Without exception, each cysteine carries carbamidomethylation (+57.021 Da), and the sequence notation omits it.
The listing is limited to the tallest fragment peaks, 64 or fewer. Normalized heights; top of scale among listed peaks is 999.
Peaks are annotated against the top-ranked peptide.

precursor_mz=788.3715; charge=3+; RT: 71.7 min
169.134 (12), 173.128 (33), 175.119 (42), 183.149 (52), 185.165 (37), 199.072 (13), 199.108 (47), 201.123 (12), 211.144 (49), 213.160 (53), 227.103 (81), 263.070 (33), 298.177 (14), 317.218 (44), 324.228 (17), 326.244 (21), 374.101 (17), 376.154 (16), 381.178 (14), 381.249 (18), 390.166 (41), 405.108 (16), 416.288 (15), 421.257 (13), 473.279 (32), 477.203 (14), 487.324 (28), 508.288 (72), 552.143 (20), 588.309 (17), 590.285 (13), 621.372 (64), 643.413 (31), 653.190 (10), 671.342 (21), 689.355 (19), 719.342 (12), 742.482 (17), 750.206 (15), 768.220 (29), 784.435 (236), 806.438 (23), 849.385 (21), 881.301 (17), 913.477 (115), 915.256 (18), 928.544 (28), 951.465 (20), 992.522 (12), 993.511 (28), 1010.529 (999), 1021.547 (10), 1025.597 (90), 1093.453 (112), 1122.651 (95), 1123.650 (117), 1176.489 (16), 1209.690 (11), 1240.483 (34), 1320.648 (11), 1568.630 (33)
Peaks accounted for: LS-CO internal at 173.128, y1+ at 175.119, IP-CO internal at 183.149, a2+ at 185.165, PE-CO internal at 199.108, LS internal at 201.123, IP internal at 211.144, b2+ at 213.160, PE internal at 227.103, M(+15.99)D internal at 263.070, b3+ at 326.244, IM(+15.99)D internal at 376.154, PEY internal at 390.166, CED internal at 405.108, y3+ at 421.257, b4+ at 473.279, IM(+15.99)DT internal at 477.203, y4+ at 508.288, CEDM(+15.99) internal at 552.143, b5+ at 588.309, PEYLS internal at 590.285, y5+ at 621.372, b6-H2O+ at 671.342, b6+ at 689.355, y6+ at 784.435, b7+ at 849.385, y7+ at 913.477, y8-H2O+ at 992.522, y8-NH3+ at 993.511, y8+ at 1010.529, b9+ at 1093.453, b10-CH4SO+ at 1176.489, b10+ at 1240.483
Possible identities:
1. VLIM(+15.99)DTCEDM(+15.99)IPEYLSFVR [very strong]
Mods: oxidation on M4 and oxidation on M10
Elemental formula: C103H163N23O34S3
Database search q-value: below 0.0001
Stretches of unproven order: V1-L2, E8-D9, F17-V18

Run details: Species of origin: Schistosoma mansoni. Experimental condition: material: esophageal fragment; time: adult, 45 days after mouse infection. Proteolysis: trypsin.